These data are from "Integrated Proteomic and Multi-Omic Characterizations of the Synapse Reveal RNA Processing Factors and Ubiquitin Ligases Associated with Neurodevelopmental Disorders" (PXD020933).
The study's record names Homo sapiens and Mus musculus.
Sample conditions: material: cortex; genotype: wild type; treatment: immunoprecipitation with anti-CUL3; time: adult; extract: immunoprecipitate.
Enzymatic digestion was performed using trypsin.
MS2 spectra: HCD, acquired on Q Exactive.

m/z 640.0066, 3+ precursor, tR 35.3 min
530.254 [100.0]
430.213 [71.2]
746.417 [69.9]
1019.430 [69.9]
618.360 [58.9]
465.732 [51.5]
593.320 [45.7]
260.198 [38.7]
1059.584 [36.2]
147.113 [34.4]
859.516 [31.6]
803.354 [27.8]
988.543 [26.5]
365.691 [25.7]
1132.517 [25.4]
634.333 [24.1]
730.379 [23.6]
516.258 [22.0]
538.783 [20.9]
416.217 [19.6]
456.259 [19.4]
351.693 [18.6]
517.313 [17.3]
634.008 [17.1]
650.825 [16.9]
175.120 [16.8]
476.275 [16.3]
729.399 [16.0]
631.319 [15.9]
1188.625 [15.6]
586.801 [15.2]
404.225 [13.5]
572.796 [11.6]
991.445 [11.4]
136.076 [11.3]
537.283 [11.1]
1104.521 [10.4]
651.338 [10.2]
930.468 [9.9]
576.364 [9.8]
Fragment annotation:
175.120 → y1 +R
404.225 → y3 +QT
517.313 → y4 +L
618.360 → y5 +T
746.417 → y6 +Q
988.543 → y8 +EI
1059.584 → y9 +A
1188.625 → y10 +E
456.259 → b4
593.320 → b5 +H
730.379 → b6 +H
365.691 → b6++
430.213 → b7++ +E
930.468 → b8 +A
465.732 → b8++
530.254 → b9++ +E
586.801 → b10++ +I
650.825 → b11++ +Q
729.399 → y6-NH3
634.008 → prec-H2O+++
634.333 → prec-NH3+++
Assignment: DAIRHHEAEIQTLQTR
Posterior probability: 0.99
Cleavages seen: 11 of 15